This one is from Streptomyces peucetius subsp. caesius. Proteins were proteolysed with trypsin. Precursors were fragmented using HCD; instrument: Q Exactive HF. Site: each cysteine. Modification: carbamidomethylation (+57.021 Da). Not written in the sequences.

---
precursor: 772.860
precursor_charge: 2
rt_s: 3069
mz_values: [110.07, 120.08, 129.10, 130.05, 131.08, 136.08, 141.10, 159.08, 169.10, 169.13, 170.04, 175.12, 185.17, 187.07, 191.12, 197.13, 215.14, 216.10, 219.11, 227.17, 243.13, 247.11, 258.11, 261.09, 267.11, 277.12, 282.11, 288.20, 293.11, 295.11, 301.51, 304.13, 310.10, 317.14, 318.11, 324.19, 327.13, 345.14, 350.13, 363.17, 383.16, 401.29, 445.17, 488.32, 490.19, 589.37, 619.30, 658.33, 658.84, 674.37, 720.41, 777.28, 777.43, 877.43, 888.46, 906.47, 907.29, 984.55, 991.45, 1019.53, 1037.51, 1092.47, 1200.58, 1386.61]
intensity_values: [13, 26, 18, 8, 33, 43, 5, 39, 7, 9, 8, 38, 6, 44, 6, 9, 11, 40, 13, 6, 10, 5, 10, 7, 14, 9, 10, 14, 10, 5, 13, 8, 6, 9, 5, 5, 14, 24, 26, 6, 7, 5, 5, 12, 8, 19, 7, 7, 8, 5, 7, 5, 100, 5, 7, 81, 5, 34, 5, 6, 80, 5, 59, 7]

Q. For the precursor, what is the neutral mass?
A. Evaluating 2 × (m/z − 1.00728) gives 1543.705 Da.

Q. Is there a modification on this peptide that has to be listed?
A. No modifications to list.

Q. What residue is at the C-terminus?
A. R, arginine.

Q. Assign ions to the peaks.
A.
175.12 y1 +R
288.20 y2 +I
401.29 y3 +I
488.32 y4 +S
589.37 y5 +T
720.41 y6 +M
777.43 y7 +G
906.47 y8 +E
1037.51 y9 +M
1200.58 y10 +Y
159.08 b2 +SA
216.10 b3 +G
345.14 b4 +E
888.46 y8-H2O
327.13 b4-H2O
490.19 b5-H2O
131.08 a2
317.14 a4
187.07 internal GE
227.17 internal II
258.11 internal AGE
261.09 internal ME
267.11 internal YM-CO
293.11 internal EY
295.11 internal YM
318.11 internal MEG
350.13 internal GEY
136.08 Y immonium

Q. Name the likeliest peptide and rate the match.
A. SAGEYMEGMTSIIR 99%

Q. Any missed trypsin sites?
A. Count: 0.

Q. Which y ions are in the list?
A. y1, y2, y3, y4, y5, y6, y7, y8, y9 and y10.